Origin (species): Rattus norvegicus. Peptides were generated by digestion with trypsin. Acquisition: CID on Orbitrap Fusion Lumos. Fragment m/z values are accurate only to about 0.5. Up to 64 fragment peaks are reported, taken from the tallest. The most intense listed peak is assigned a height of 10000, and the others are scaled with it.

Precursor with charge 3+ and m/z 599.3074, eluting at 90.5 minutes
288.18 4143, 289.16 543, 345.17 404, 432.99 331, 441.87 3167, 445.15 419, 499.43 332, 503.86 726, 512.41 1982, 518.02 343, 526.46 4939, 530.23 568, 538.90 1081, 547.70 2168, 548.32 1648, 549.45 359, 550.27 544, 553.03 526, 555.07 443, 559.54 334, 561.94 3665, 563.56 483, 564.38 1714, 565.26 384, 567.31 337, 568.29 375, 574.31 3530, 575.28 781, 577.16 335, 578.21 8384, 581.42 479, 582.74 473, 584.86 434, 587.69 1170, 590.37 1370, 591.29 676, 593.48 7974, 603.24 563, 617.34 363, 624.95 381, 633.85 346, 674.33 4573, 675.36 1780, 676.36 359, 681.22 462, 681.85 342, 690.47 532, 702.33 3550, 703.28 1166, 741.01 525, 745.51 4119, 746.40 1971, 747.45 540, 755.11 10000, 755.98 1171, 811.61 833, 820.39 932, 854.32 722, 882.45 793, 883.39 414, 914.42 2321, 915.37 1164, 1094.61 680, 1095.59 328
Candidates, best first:
#1 (tmt)-GGTEQPDHAGSLELR - very strong, 99%
Elemental formula: C72[13C]4H123N22[15N]O27
Theoretical neutral mass: 1794.9063 Da
Mass error: -3.3 ppm
Explained intensity: 70%
Backbone bonds with an ion: 12 of 14
Protein: Arf-GAP with Rho-GAP domain, ANK repeat and PH domain-containing protein 1 (Arap1, A0A8I6AQA1)
Protein positions: 440-454
Order taken from the database: G1-T3
Identified fragments:
- 288.18: y2
- 530.23: y4
- 617.34: y5
- 674.33: y6
- 745.51: y7
- 882.45: y8
- 441.87: y8^2+
- 499.43: y9^2+
- 1094.61: y10
- 547.70: y10^2+
- 445.15: b3
- 574.31: b4
- 702.33: b5
- 914.42: b7
- 526.46: b8^2+
- 561.94: b9^2+
- 590.37: b10^2+
- 633.85: b11^2+
- 690.47: b12^2+
- 811.61: b14^2+
- 538.90: y10-18^2+
- 755.11: b13^2+ or y14^2+
- 593.48: p-18^3+
- 575.28: b4 iso1
- 675.36: y6 iso1
- 703.28: b5 iso1
- 746.40: y7 iso1
- 883.39: y8 iso1
- 915.37: b7 iso1
- 1095.59: y10 iso1